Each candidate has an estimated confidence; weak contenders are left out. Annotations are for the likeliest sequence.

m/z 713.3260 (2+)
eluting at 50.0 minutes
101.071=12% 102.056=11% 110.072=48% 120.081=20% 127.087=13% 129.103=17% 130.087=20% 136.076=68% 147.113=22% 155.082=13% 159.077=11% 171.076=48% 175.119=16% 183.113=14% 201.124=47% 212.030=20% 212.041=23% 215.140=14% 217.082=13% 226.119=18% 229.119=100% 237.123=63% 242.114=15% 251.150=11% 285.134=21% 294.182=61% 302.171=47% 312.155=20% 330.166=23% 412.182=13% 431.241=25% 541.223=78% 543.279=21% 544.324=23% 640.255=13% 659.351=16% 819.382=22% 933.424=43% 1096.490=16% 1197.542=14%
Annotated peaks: 110.072 = imm H, 120.081 = imm F, 129.103 = y1-H2O, 130.087 = y1-NH3, 136.076 = imm Y, 147.113 = y1, 201.124 = a2, 217.082 = internal DT, 229.119 = b2, 251.150 = internal LH, 285.134 = internal HF, 294.182 = y2, 302.171 = a3, 312.155 = b3-H2O, 330.166 = b3, 431.241 = y3, 544.324 = y4, 659.351 = y5, 819.382 = y6, 933.424 = y7, 1096.490 = y8, 1197.542 = y9
Candidate peptides:
1) LDTYNC(+57.02)DLHFK, 0.75
2) IDTYNC(+57.02)DLHFK, 0.25
Precursor neutral mass: 1424.637 Da

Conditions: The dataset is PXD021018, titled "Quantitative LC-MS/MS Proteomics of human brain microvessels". The origin of the sample is Homo sapiens. Recorded for this sample: material: brain microvessels; extract: tryptic peptides (FASP). Protease used: trypsin. Setup: Q Exactive HF, HCD.